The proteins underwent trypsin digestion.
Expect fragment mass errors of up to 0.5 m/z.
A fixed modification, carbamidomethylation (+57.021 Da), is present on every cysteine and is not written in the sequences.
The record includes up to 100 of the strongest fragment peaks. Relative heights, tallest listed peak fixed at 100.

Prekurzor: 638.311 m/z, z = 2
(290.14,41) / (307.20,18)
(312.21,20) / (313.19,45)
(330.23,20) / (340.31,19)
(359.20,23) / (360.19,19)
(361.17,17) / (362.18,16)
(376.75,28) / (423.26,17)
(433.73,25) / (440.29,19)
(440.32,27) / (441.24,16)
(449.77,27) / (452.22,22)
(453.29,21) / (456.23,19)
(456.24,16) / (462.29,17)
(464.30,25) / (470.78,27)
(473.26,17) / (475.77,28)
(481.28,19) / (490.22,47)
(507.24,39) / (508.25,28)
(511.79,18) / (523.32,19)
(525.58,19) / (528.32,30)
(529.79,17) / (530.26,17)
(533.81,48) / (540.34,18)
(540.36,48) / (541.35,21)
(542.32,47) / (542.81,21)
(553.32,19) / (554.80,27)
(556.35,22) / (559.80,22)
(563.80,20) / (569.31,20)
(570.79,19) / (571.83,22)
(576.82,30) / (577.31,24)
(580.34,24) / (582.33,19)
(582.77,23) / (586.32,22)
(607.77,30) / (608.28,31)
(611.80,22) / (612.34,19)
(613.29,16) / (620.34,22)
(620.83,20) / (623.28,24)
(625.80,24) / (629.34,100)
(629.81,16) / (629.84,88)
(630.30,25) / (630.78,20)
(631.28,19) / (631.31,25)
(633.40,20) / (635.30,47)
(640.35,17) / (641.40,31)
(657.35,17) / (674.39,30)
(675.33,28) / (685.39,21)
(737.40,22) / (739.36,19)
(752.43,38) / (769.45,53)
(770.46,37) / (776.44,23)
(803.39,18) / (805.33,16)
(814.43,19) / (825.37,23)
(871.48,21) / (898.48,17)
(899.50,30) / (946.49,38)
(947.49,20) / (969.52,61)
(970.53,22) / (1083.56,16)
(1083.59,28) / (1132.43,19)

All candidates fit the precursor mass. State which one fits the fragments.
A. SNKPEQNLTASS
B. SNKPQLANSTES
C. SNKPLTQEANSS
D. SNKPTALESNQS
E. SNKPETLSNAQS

The peptide is SNKPLTQEANSS (C).

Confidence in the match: confident, 99%
Matched peaks: 307.20 y3; 312.21 b3-H2O; 313.19 b3-NH3; 330.23 b3; 507.24 y5; 523.32 b5-NH3; 540.36 b5; 541.35 b5 13C; 542.32 b10^2+; 629.34 p-H2O^2+; 635.30 y6; 641.40 b6; 752.43 b7-NH3; 769.45 b7; 898.48 b8; 946.49 y9; 947.49 y9 13C; 969.52 b9; 970.53 b9 13C; 1083.59 b10